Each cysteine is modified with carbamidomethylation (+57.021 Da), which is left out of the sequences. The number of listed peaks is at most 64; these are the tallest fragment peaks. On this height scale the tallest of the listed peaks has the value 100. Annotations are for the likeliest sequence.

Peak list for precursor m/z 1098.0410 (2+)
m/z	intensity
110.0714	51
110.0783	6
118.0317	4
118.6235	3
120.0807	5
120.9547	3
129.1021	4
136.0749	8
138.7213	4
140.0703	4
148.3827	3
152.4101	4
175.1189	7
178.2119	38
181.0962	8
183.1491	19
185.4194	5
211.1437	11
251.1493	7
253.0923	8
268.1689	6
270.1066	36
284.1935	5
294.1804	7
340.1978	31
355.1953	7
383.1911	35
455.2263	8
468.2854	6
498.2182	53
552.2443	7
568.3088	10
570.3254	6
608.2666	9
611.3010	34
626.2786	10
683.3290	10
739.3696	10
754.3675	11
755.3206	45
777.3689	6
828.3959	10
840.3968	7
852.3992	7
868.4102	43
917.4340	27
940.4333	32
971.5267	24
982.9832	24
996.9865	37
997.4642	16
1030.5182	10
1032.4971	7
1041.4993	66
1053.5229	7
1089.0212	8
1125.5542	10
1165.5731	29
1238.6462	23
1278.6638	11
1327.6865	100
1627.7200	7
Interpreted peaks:
110.0714	imm H
136.0749	imm Y
183.1491	a2
211.1437	b2
251.1493	internal HL
253.0923	internal DH
268.1689	b3
270.1066	internal PGD
340.1978	y3
355.1953	a4
383.1911	b4
455.2263	y4
498.2182	internal PGDLD
568.3088	y5
611.3010	b6
626.2786	internal PGDLDQ
683.3290	y6
739.3696	b7
754.3675	y7
840.3968	a8
868.4102	b8
917.4340	y8
996.9865	b18++
1030.5182	y9
1032.4971	y19-H2O++
1041.4993	y19++
1053.5229	b19++
1089.0212	precursor-H2O++
1165.5731	b11
1278.6638	b12
1327.6865	y12
Top candidate: IPGDLDQEPSLLYADLDHLA
Chance of being right: 90%
Lower-ranked matches: none close
Modified residues: none; Molecular formula: C98H151N23O34; Theoretical neutral mass: 2194.0794 Da; Intensity explained: 68%; Bonds covered: 16 of 19; Observed mass: 2194.067 Da; Order not fixed by the main ion series: L5-D6, P9-L11

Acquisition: Recorded for this sample: run type: standard; material: synthetic tryptic peptide pool. The fragmentation method was HCD, and the measurements were made on Orbitrap Fusion ETD. Origin: chemical peptide synthesis.